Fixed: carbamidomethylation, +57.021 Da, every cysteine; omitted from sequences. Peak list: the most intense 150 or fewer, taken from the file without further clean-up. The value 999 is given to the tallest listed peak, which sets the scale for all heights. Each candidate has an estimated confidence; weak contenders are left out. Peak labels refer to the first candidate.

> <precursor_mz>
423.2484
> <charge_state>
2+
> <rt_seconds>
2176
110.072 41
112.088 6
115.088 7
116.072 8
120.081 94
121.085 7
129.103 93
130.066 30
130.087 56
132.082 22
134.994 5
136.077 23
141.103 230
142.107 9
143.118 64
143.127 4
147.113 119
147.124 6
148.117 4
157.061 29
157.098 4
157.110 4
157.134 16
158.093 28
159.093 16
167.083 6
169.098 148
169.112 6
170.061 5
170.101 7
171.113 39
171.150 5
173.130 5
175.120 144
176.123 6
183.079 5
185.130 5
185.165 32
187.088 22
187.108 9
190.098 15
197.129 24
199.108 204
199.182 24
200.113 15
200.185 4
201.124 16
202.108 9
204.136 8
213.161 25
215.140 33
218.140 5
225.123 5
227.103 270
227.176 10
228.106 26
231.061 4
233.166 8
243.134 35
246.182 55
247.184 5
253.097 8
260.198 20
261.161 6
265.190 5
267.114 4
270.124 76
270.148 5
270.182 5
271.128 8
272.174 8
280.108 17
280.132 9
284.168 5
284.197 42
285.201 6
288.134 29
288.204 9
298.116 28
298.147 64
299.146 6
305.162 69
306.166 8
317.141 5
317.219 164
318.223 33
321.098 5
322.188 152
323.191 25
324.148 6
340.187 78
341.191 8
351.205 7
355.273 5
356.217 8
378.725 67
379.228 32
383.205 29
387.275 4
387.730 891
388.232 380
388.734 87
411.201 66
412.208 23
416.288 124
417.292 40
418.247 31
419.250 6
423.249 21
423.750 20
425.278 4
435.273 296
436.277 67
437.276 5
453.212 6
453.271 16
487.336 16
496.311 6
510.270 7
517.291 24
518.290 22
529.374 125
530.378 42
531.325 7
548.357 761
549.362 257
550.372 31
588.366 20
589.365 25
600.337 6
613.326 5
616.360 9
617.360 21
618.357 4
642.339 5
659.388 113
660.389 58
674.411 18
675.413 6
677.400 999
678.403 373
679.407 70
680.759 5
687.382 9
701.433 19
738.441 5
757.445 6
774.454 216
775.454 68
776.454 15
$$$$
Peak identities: 175.120 y1, 322.188 y2, 435.273 y3, 548.357 y4, 677.400 y5, 774.454 y6, 387.730 y6++, 169.098 b2, 157.110 y1-H2O, 158.093 y1-NH3, 305.162 y2-NH3, 418.247 y3-NH3, 659.388 y5-H2O, 378.725 y6-H2O++, 280.132 b3-H2O, 141.103 a2, 270.148 a3, 423.249 p++, 199.108 PE-CO internal, 199.182 LL-CO internal, 215.140 EL-CO internal, 225.123 EL-H2O internal, 227.103 PE internal, 227.176 LL internal, 233.166 LF-CO internal, 243.134 EL internal, 261.161 LF internal, 340.187 PEL internal, 356.217 ELL internal, 453.271 PELL internal, 600.337 PELLF internal, 112.088 R-NH3 immonium, 120.081 F immonium, 121.085 F immonium isotope, 142.107 a2 isotope, 170.101 b2 isotope, 176.123 y1 isotope, 200.113 PE-CO internal isotope, 200.185 LL-CO internal isotope, 228.106 PE internal isotope, 306.166 y2-NH3 isotope, 323.191 y2 isotope, 341.191 PEL internal isotope, 379.228 y6-H2O++ isotope, 388.232 y6++ isotope, 388.734 y6++ 2nd isotope, 419.250 y3-NH3 isotope, 423.750 p++ isotope, 436.277 y3 isotope, 549.362 y4 isotope, 660.389 y5-H2O isotope, 678.403 y5 isotope, 679.407 y5 2nd isotope, 775.454 y6 isotope, 776.454 y6 2nd isotope
Peptide call: APELLFR
Reliability: 0.99
Alternative assignments: none in contention
Monoisotopic mass: 844.4807 Da
Precursor error: +1.8 ppm
Share of listed intensity explained: 75%
Bond coverage: 6 of 6
Source protein: Alpha-centractin (ACTR1A, P61163)
Organism: Homo sapiens
Observed mass: 844.482 Da
Residues the ladder does not order: none

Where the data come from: Derived from Homo sapiens. The protease used was trypsin. The technique used to fragment the peptides was HCD.